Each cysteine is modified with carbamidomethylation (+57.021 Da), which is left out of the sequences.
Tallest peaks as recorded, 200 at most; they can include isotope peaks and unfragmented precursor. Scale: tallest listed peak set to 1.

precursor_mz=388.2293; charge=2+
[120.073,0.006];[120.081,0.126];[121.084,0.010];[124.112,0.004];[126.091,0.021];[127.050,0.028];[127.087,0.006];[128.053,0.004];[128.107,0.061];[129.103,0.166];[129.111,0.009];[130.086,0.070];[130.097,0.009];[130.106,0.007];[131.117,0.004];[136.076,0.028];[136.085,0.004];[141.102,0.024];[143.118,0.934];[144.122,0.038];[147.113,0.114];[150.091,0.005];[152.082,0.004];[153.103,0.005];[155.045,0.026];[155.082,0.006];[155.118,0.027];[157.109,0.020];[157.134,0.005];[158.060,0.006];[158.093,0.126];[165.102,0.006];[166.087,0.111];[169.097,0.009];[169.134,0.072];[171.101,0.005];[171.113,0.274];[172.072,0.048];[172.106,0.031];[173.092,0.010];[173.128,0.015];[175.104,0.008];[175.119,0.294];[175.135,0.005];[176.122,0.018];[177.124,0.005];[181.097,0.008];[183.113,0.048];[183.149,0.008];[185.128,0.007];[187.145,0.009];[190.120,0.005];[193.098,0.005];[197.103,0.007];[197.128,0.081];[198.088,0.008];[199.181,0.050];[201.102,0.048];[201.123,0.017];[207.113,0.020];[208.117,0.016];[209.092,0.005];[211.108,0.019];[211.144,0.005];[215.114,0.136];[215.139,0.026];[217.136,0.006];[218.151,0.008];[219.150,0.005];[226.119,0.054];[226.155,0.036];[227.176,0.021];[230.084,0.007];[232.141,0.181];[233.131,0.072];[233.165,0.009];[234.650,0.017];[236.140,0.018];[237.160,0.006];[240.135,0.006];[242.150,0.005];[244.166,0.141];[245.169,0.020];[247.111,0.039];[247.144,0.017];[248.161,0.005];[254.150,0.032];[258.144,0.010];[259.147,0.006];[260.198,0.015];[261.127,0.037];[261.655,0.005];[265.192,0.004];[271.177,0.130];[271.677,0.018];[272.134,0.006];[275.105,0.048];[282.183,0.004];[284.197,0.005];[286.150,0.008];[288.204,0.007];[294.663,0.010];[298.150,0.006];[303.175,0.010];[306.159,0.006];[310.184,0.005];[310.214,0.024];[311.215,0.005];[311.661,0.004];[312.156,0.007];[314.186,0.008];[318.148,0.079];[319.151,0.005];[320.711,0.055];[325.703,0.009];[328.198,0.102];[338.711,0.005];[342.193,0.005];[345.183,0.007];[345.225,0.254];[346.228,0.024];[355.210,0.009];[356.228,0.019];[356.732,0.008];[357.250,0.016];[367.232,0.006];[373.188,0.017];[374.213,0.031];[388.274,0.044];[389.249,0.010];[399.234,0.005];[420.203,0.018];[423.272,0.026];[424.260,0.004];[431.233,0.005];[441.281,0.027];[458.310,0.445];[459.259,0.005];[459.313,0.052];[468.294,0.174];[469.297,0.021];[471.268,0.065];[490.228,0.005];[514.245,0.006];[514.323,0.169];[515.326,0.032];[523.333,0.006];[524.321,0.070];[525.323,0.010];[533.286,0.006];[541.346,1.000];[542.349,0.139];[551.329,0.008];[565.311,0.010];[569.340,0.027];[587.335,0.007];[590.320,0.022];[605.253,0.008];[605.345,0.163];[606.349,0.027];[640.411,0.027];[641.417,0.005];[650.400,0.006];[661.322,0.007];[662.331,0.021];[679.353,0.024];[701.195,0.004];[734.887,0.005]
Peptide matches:
1. AVM(+15.99)LLGR (0.99)
Modified residues: oxidation on M3
Elemental formula: C33H62N10O9S
Error: +2.4 ppm
Backbone bonds with an ion: 5 of 6
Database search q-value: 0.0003
Measured neutral mass: 774.444 Da
Fragment matches: a2 = 143.118; a2 13C = 144.122; b2-H2O = 153.103; y1-H2O = 157.109; y1-NH3 = 158.093; b2 = 171.113; y1 = 175.119; y1 13C = 176.122; y1 13C2 = 177.124; internal-LL-CO = 199.181; y2-NH3 = 215.114; internal-LL = 227.176; y2 = 232.141; internal-M(+15.99)L-CO = 233.131; internal-VM(+15.99) = 247.111; b3-CH4SO = 254.150; internal-M(+15.99)L = 261.127; y5-CH4SO^2 = 271.177; y5-CH4SO^2 13C = 271.677; internal-LLG = 284.197; y5-NH3^2 = 294.663; y5^2 = 303.175; b3 = 318.148; b3 13C = 319.151; y3-NH3 = 328.198; y3 = 345.225; y3 13C = 346.228; precursor-CH4SO^2 = 356.228; precursor-CH4SO^2 13C = 356.732; b4-CH4SO = 367.232; internal-M(+15.99)LL = 374.213; b4 = 431.233; y4-NH3 = 441.281; y4 = 458.310; y4 13C = 459.313; y5-CH4SO = 541.346; y5-CH4SO 13C = 542.349; y5 = 605.345; y5 13C = 606.349; y6-CH4SO = 640.411; y6-CH4SO 13C = 641.417

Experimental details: Digestion was done with trypsin. Fragmentation by HCD; spectra measured on Q Exactive.